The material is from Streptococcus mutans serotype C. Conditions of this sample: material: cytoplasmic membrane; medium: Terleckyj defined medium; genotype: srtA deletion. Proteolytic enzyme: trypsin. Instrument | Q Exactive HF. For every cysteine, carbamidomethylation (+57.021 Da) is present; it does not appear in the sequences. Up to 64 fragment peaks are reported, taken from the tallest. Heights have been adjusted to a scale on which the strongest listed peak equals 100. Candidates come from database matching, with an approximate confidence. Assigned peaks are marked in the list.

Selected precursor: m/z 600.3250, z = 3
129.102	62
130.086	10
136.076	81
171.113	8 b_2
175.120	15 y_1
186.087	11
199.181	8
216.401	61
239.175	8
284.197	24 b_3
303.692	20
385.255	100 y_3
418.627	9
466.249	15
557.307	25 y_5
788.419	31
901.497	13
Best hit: IGLLNNGTETTKGDPLR (0.90)
Modified residues: none
Chemical formula: C76H131N23O27
Precursor error: -2.9 ppm
Matched intensity: 34%
Cleavages seen: 5 of 16
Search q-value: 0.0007
Organism: Streptococcus mutans
Precursor neutral mass: 1797.953 Da